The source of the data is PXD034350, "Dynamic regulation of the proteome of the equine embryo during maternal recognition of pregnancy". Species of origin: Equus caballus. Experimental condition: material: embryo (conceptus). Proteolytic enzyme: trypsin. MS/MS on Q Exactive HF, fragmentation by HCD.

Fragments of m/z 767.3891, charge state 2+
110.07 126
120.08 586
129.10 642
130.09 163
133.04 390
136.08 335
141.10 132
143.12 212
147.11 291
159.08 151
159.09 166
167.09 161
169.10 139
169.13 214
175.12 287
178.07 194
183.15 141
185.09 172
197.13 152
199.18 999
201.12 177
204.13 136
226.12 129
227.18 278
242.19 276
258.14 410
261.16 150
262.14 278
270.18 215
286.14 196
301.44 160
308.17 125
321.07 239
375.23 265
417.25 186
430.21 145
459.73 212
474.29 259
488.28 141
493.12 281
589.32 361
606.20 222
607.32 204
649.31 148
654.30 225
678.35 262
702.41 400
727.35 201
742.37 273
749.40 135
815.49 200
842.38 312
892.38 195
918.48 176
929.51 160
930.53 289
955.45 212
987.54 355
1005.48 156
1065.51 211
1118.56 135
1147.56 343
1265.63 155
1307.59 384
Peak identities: 147.11 -> y1 +K, 262.14 -> y2 +D, 375.23 -> y3 +L, 474.29 -> y4 +V, 589.32 -> y5 +D, 702.41 -> y6 +L, 815.49 -> y7 +I, 987.54 -> y8 +D(cam), 1147.56 -> y9 +C(cam), 1307.59 -> y10 +C(cam), 654.30 -> y10++, 227.18 -> b2 +LI, 129.10 -> y1-H2O, 130.09 -> y1-NH3, 199.18 -> a2, 493.12 -> internal C(cam)C(cam)D(cam), 606.20 -> internal IC(cam)C(cam)D(cam), 133.04 -> immonium C(cam)
Top hit: LIC(cam)C(cam)D(cam)ILDVLDK
Certainty: 90%
Elemental formula: C65H112N16O22S2
Theoretical neutral mass: 1532.7579 Da
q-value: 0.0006
Order taken from the database: none